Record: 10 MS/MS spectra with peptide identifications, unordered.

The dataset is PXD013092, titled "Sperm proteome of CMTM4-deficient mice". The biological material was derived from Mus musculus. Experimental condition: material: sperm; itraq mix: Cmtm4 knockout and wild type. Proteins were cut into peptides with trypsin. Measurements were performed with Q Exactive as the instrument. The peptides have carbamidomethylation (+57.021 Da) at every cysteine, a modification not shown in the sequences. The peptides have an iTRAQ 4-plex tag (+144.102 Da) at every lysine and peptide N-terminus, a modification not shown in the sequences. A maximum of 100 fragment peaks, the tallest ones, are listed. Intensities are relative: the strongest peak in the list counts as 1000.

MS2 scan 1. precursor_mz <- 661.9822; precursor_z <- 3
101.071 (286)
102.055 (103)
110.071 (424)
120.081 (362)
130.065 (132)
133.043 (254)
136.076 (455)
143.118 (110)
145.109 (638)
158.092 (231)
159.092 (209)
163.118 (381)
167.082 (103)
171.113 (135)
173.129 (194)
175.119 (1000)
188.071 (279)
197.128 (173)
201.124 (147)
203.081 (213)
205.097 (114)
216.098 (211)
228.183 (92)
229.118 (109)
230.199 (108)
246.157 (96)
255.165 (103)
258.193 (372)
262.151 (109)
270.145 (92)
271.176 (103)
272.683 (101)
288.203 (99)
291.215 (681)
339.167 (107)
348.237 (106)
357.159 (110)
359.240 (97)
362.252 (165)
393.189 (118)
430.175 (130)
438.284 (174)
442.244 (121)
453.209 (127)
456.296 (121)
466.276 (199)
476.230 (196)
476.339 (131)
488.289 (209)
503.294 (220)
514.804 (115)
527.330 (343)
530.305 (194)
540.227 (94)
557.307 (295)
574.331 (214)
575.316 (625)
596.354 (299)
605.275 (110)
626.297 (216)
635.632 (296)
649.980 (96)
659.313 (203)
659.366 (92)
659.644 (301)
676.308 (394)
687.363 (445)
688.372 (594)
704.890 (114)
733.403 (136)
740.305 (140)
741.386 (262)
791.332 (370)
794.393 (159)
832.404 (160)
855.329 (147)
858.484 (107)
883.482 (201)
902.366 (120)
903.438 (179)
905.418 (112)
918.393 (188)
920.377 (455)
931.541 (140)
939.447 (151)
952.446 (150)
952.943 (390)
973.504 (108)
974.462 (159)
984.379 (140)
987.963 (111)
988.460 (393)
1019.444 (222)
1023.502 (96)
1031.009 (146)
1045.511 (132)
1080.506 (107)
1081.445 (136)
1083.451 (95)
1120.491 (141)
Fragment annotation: 175.12 (y1 +R), 262.15 (y2 +S), 393.19 (y3 +M), 540.23 (y4 +M(+15.99)), 740.31 (y6 +AE), 855.33 (y7 +D), 984.38 (y8 +E), 1083.45 (y9 +V), 258.19 (b1 +I), 456.30 (b3 +PT), 527.33 (b4 +A), 687.36 (b5 +C), 158.09 (y1-NH3), 476.23 (y4-CH4SO), 605.28 (y5-CH4SO), 676.31 (y6-CH4SO), 791.33 (y7-CH4SO), 920.38 (y8-CH4SO), 1019.44 (y9-CH4SO), 1120.49 (y10-CH4SO), 438.28 (b3-H2O), 883.48 (b7-H2O), 230.20 (a1), 659.37 (a5), 102.06 (immonium E), 133.04 (immonium C(cam)), 145.11 (cleaved tag)
Sequences that fit: {"IPTACITVEDAEM(+15.99)MSR": "85%", "IPTACITVEDAEMM(+15.99)SR": "15%"}
The peaks do not settle the modification site.
Protein: Carboxypeptidase Q (Cpq, Q9WVJ3)

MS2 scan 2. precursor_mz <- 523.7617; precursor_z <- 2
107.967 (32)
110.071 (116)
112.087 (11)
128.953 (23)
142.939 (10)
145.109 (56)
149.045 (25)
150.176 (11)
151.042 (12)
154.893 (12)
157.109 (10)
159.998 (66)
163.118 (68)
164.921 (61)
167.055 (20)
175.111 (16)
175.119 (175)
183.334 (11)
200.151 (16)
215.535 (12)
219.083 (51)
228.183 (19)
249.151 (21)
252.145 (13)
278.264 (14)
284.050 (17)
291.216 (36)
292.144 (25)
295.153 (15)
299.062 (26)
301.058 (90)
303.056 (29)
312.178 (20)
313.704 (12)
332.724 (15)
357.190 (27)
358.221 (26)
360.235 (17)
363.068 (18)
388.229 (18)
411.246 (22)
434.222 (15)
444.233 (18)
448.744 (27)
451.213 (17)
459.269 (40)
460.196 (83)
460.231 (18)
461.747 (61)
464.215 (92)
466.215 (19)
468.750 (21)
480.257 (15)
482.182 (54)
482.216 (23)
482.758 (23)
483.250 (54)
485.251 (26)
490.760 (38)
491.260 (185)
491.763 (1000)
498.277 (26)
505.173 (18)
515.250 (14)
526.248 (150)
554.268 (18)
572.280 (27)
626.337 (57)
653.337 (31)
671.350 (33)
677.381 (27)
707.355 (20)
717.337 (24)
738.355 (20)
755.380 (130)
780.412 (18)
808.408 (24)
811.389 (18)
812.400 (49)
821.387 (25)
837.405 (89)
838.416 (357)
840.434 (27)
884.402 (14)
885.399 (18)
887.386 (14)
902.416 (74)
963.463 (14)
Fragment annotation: 175.12 (y1 +R), 312.18 (y2 +H), 411.25 (y3 +V), 498.28 (y4 +S), 626.34 (y5 +Q), 755.38 (y6 +E), 292.14 (b1 +M(+15.99)), 157.11 (y1-H2O), 295.15 (y2-NH3), 738.36 (y6-NH3), 357.19 (b2-CH4SO), 485.25 (b3-CH4SO), 572.28 (b4-CH4SO), 671.35 (b5-CH4SO), 717.34 (b5-H2O), 808.41 (b6-CH4SO), 491.76 (precursor-CH4SO++), 515.25 (precursor-NH3++), 110.07 (immonium H), 112.09 (immonium R-NH3), 145.11 (cleaved tag)
Sequences that fit: {"M(+15.99)EQSVHR": "90%"}
Protein: Heat shock protein beta-9 (Hspb9, Q9DAM3)

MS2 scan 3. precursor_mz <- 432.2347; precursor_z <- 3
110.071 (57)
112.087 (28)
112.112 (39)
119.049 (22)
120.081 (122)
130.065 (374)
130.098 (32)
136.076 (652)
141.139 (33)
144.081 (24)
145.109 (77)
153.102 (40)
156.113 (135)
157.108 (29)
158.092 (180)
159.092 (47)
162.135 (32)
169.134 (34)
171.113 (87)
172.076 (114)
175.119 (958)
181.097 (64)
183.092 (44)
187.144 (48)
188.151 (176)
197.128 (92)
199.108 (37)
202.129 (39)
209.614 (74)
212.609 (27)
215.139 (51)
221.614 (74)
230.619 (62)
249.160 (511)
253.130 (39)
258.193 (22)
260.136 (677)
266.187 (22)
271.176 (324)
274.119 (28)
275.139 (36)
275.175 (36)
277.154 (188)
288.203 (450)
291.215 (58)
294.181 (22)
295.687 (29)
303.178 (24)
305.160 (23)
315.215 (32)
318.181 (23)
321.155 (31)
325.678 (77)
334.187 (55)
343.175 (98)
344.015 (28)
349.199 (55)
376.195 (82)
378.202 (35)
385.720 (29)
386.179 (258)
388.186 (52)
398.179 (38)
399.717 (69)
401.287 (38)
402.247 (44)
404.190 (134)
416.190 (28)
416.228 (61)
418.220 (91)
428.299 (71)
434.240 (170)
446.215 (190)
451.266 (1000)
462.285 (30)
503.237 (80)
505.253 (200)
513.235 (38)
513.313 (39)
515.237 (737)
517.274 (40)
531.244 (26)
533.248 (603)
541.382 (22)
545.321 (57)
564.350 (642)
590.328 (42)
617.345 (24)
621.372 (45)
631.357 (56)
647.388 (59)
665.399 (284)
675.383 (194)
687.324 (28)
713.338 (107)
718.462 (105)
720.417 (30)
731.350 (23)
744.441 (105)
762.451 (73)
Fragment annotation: 175.12 (y1 +R), 288.20 (y2 +I), 451.27 (y3 +Y), 564.35 (y4 +L), 665.40 (y5 +T), 762.45 (y6 +P), 260.14 (b1 +D), 446.22 (b2 +W), 533.25 (b3 +S), 731.35 (b5 +PT), 157.11 (y1-H2O), 158.09 (y1-NH3), 271.18 (y2-NH3), 434.24 (y3-NH3), 647.39 (y5-H2O), 744.44 (y6-H2O), 515.24 (b3-H2O), 713.34 (b5-H2O), 418.22 (a2), 505.25 (a3), 171.11 (int. PT-CO), 181.10 (int. PT-H2O), 187.14 (int. TL-CO), 197.13 (int. TL-H2O), 199.11 (int. PT), 215.14 (int. TL), 249.16 (int. LY-CO), 274.12 (int. WS), 277.15 (int. LY), 378.20 (int. TLY), 112.09 (immonium R-NH3), 136.08 (immonium Y), 159.09 (immonium W), 145.11 (cleaved tag)
Sequences that fit: {"DWSPTLYIR": "99%"}
Protein: Glycerol-3-phosphate dehydrogenase, mitochondrial (Gpd2, Q64521)

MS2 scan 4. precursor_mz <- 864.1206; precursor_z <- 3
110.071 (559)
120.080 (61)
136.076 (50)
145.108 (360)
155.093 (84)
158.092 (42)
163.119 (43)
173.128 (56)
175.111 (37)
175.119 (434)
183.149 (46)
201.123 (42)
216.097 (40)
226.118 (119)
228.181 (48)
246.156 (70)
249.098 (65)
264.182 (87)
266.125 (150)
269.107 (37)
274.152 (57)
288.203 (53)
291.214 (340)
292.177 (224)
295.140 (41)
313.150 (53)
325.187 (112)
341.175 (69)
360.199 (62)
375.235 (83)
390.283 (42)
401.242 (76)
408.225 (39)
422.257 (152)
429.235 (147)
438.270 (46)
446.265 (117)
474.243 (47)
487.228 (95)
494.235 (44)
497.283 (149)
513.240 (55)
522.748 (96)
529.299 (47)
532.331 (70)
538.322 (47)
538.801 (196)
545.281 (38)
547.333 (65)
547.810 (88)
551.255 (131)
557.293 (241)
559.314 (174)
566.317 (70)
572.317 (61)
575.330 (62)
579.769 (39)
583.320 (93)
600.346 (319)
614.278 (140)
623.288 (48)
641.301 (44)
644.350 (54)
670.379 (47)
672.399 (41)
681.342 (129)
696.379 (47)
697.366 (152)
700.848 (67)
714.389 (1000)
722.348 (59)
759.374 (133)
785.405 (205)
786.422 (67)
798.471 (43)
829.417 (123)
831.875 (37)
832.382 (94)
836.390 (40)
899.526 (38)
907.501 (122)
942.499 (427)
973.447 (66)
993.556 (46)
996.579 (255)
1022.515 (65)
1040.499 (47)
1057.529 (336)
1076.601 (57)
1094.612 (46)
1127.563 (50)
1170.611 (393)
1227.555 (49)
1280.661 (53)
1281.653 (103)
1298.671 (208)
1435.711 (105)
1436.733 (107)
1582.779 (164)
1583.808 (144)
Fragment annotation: 291.21 (y1 +K), 422.26 (y2 +M), 559.31 (y3 +H), 672.40 (y4 +L), 899.53 (y6 +LN), 996.58 (y7 +P), 566.32 (b4), 681.34 (b5 +D), 341.18 (b5++), 973.45 (b7 +YE), 487.23 (b7++), 522.75 (b8++ +A), 551.26 (b9++ +G), 579.77 (b10++ +G), 623.29 (b11++ +S), 1227.56 (b11-H2O), 614.28 (b11-H2O++), 538.32 (a4), 325.19 (int. PLN), 438.27 (int. PLNL), 575.33 (int. PLNLH), 110.07 (immonium H), 136.08 (immonium Y), 145.11 (cleaved tag)
Sequences that fit: {"VQGHDYEAGGSVIHPLNLHMK": "99%"}
Protein: Prenylcysteine oxidase 1 (Pcyox1, Q9CQF9)

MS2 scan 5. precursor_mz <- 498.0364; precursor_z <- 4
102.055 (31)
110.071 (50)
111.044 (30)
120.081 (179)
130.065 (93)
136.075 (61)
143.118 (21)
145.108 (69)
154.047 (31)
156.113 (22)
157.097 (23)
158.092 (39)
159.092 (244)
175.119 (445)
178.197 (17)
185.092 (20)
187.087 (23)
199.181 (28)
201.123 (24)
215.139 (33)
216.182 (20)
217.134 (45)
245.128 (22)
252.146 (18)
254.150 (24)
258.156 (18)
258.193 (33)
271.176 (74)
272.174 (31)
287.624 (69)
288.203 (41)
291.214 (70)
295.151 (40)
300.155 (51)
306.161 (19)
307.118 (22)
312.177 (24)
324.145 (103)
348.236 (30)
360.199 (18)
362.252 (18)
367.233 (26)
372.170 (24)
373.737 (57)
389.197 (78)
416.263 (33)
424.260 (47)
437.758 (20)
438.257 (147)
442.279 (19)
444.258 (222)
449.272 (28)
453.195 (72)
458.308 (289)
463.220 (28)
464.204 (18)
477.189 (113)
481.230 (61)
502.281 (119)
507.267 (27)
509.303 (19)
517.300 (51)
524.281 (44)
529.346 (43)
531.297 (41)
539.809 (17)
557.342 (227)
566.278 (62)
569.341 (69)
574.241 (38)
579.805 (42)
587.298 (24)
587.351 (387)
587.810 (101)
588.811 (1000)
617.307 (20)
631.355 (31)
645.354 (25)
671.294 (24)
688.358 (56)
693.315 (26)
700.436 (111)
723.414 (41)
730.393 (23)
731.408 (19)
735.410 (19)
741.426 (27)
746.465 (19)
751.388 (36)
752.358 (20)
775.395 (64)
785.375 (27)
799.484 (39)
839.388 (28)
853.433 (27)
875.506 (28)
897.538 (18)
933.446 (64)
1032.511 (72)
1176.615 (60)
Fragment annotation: 175.12 (y1 +R), 288.20 (y2 +I), 458.31 (y4 +GL), 587.35 (y5 +E), 700.44 (y6 +I), 746.47 (b4), 373.74 (b4++), 875.51 (b5 +E), 438.26 (b5++), 531.30 (b6++ +W), 1176.62 (b7 +D), 588.81 (b7++), 645.35 (b8++ +I), 158.09 (y1-NH3), 271.18 (y2-NH3), 569.34 (y5-H2O), 579.81 (b7-H2O++), 216.18 (a1), 300.16 (int. IEG), 102.06 (immonium E), 159.09 (immonium W), 145.11 (cleaved tag)
Sequences that fit: {"VTKEEWDIIEGLIR": "99%"}
Protein: 2,4-dienoyl-CoA reductase [(3E)-enoyl-CoA-producing], mitochondrial (Decr1, Q9CQ62)

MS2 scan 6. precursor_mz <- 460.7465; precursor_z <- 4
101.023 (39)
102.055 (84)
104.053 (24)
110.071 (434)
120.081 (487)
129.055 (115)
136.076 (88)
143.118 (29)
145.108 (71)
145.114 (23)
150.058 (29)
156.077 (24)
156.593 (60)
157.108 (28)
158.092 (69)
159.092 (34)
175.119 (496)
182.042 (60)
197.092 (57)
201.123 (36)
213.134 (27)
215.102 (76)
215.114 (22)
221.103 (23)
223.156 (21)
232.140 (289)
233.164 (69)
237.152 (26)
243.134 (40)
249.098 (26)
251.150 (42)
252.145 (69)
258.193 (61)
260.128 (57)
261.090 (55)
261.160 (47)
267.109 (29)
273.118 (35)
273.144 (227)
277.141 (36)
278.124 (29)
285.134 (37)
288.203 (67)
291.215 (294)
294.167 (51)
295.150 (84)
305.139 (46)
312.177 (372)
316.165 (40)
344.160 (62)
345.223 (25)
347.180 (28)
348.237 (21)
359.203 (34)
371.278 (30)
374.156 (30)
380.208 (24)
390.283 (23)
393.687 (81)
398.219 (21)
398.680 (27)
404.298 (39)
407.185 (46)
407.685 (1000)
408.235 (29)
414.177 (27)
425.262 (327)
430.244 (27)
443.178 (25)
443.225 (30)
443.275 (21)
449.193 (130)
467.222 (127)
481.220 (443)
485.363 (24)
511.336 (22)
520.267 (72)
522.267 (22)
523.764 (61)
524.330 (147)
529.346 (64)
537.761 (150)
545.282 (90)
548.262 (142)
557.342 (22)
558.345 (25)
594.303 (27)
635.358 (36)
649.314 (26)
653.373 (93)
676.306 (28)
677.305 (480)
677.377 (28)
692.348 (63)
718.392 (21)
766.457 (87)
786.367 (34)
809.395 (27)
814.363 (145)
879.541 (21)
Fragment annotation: 175.12 (y1 +R), 312.18 (y2 +H), 156.59 (y2++), 425.26 (y3 +I), 213.13 (y3++), 524.33 (y4 +V), 653.37 (y5 +E), 766.46 (y6 +L), 879.54 (y7 +I), 305.14 (b1 +C), 449.19 (b3 +SG), 548.26 (b4 +V), 677.31 (b5 +E), 814.36 (b6 +H), 407.69 (b6++), 481.22 (b7++ +F), 537.76 (b8++ +I), 594.30 (b9++ +L), 157.11 (y1-H2O), 158.09 (y1-NH3), 294.17 (y2-H2O), 295.15 (y2-NH3), 408.24 (y3-NH3), 635.36 (y5-H2O), 398.68 (b6-H2O++), 520.27 (a4), 649.31 (a5), 786.37 (a6), 223.16 (int. IH-CO), 233.16 (int. FI-CO), 243.13 (int. LE), 249.10 (int. EH-H2O), 251.15 (int. IH), 261.16 (int. FI), 267.11 (int. EH), 285.13 (int. HF), 398.22 (int. HFI), 414.18 (int. EHF), 102.06 (immonium E), 110.07 (immonium H), 120.08 (immonium F), 145.11 (cleaved tag)
Sequences that fit: {"CSGVEHFILEVIHR": "99%"}
Protein: Protein O-glucosyltransferase 1 (Poglut1, Q8BYB9)

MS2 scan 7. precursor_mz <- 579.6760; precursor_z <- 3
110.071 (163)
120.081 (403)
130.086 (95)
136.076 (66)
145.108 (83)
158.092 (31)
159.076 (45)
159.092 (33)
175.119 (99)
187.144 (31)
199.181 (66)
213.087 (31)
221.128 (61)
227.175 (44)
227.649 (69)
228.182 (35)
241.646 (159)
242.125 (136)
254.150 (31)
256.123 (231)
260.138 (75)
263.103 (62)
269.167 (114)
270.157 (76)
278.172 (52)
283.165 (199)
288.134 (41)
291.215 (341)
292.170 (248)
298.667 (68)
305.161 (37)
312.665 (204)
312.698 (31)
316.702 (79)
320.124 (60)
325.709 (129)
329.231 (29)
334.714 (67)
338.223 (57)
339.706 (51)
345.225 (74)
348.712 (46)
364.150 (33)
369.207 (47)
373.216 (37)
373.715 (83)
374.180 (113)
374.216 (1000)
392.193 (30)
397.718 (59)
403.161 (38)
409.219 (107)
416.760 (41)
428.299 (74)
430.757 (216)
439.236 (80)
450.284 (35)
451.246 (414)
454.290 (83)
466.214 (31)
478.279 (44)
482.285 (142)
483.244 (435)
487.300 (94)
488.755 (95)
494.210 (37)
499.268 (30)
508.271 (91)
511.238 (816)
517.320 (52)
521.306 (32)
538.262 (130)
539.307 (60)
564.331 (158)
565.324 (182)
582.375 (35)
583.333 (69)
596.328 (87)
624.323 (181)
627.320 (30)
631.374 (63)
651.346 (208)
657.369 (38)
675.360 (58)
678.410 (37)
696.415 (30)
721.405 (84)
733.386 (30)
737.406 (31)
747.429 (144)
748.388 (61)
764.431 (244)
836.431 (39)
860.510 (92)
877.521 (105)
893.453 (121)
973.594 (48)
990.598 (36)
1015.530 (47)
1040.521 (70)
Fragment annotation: 175.12 (y1 +R), 409.22 (y3 +SF), 538.26 (y4 +E), 651.35 (y5 +L), 764.43 (y6 +L), 877.52 (y7 +L), 990.60 (y8 +L), 316.70 (b3++ +KTN), 747.43 (b4 +D), 374.22 (b4++), 860.51 (b5 +L), 430.76 (b5++), 973.59 (b6 +L), 487.30 (b6++), 158.09 (y1-NH3), 305.16 (y2-NH3), 392.19 (y3-NH3), 373.72 (y6-H2O++), 364.15 (int. ESF), 120.08 (immonium F), 145.11 (cleaved tag)
Sequences that fit: {"KTNDLLLLESFR": "99%"}
Protein: Coiled-coil domain-containing protein 63 (Ccdc63, Q8CDV6)

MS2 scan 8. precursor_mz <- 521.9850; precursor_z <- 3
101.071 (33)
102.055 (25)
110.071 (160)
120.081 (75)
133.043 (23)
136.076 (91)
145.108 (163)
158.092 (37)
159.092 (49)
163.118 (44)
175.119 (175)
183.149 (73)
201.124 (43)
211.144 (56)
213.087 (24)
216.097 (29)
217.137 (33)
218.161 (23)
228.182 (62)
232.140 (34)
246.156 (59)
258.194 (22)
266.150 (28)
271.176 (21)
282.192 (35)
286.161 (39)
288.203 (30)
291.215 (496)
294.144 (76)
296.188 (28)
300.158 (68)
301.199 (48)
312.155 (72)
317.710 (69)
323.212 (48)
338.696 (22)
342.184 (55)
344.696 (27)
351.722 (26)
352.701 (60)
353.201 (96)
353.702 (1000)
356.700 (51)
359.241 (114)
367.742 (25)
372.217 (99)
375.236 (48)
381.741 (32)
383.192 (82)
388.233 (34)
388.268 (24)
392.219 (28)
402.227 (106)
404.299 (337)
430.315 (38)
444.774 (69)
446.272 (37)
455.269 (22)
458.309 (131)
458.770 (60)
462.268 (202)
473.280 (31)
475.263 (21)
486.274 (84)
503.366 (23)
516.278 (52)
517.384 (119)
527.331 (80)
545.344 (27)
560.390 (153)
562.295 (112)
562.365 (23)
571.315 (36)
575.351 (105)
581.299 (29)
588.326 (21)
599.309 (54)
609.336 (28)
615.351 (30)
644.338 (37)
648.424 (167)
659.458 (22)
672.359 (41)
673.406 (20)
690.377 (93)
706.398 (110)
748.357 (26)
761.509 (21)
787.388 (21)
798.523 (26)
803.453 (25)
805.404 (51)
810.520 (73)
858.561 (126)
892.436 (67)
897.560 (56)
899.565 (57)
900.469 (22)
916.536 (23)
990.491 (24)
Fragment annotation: 291.22 (y1 +K), 404.30 (y2 +L), 517.38 (y3 +L), 648.42 (y4 +M), 761.51 (y5 +I), 858.56 (y6 +P), 232.14 (b1 +S), 296.19 (b3++ +KS), 706.40 (b4 +D), 353.70 (b4++), 803.45 (b5 +P), 402.23 (b5++), 916.54 (b6 +I), 458.77 (b6++), 344.70 (b4-H2O++), 342.18 (int. PIM), 455.27 (int. PIML), 475.26 (int. KSD), 145.11 (cleaved tag)
Sequences that fit: {"SKSDPIMLLK": "90%"}
Protein: Pyruvate dehydrogenase E1 component subunit alpha, somatic form, mitochondrial (Pdha1, P35486)

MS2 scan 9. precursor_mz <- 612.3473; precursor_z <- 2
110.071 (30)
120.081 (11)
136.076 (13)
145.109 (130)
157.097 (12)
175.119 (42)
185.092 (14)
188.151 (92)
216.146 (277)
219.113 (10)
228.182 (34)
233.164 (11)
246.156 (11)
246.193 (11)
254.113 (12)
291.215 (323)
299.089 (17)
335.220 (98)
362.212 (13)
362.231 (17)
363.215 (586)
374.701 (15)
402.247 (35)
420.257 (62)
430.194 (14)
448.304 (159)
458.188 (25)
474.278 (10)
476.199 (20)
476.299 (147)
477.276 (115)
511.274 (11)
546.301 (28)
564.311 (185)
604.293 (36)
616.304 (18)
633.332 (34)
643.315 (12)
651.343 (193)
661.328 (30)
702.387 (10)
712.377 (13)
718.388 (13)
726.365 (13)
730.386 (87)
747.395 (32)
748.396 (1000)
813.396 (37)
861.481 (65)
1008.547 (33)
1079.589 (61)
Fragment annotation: 291.22 (y1 +K), 420.26 (y2 +E), 477.28 (y3 +G), 564.31 (y4 +S), 651.34 (y5 +S), 748.40 (y6 +P), 374.70 (y6++), 861.48 (y7 +I), 1008.55 (y8 +F), 216.15 (b1 +A), 363.22 (b2 +F), 476.30 (b3 +I), 402.25 (y2-H2O), 546.30 (y4-H2O), 633.33 (y5-H2O), 730.39 (y6-H2O), 188.15 (a1), 335.22 (a2), 448.30 (a3), 157.10 (int. PS-CO), 185.09 (int. PS), 458.19 (int. PSSGE), 120.08 (immonium F), 145.11 (cleaved tag)
Sequences that fit: {"AFIPSSGEK": "99%"}
Protein: Cilia-and flagella-associated protein 96 (Cfap96, Q3U1D9)

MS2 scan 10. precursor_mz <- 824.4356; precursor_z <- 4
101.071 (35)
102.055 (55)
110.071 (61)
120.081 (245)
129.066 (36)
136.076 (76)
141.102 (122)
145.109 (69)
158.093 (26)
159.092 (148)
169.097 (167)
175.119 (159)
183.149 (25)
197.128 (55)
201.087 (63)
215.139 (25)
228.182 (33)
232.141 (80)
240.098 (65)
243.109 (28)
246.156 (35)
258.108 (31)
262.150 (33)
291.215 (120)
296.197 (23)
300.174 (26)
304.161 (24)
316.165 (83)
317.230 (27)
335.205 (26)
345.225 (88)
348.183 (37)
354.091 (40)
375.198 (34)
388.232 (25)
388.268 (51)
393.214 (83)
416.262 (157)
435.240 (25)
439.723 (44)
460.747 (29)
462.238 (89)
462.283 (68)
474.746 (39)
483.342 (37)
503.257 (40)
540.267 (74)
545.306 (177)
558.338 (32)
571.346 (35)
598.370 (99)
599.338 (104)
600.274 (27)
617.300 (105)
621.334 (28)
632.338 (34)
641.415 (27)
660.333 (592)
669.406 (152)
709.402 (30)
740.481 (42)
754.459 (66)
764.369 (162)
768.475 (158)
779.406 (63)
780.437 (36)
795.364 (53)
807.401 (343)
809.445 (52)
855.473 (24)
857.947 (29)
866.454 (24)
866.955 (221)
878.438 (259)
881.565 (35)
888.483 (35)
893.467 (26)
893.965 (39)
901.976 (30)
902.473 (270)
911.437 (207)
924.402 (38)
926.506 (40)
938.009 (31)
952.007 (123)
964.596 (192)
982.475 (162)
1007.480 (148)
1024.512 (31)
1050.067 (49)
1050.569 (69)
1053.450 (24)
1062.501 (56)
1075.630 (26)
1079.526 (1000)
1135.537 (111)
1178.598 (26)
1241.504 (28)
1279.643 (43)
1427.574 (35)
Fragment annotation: 175.12 (y1 +R), 304.16 (y2 +E), 375.20 (y3 +A), 503.26 (y4 +Q), 617.30 (y5 +N), 764.37 (y6 +F), 911.44 (y7 +F), 982.48 (y8 +A), 1079.53 (y9 +P), 540.27 (y9++), 1178.60 (y10 +V), 1279.64 (y11 +T), 232.14 (b1 +S), 345.23 (b2 +L), 416.26 (b3 +A), 545.31 (b4 +E), 660.33 (b5 +D), 807.40 (b6 +F), 878.44 (b7 +A), 1007.48 (b8 +E), 1135.54 (b9 +Q), 809.45 (b12++ +PIK), 866.96 (b13++ +D), 902.47 (b14++ +A), 952.01 (b15++ +V), 158.09 (y1-NH3), 600.27 (y5-NH3), 1062.50 (y9-NH3), 857.95 (b13-H2O++), 893.47 (b14-H2O++), 893.97 (b14-NH3++), 1050.07 (b17-H2O++), 317.23 (a2), 388.27 (a3), 632.34 (a5), 779.41 (a6), 141.10 (int. PA-CO), 169.10 (int. PA), 197.13 (int. VP), 201.09 (int. AE), 215.14 (int. IT), 240.10 (int. EQ-H2O), 243.11 (int. NQ), 258.11 (int. EQ), 316.17 (int. PAF), 388.23 (int. KD), 483.34 (int. PIK), 558.34 (int. KDAV), 598.37 (int. PIKD), 669.41 (int. PIKDA), 768.48 (int. PIKDAV), 101.07 (immonium Q), 102.06 (immonium E), 120.08 (immonium F), 145.11 (cleaved tag), 1050.57 (b17-H2O++ 13C)
Sequences that fit: {"SLAEDFAEQPIKDAVITVPAFFNQAER": "99%"}
Protein: Hypoxia up-regulated protein 1 (Hyou1, Q9JKR6)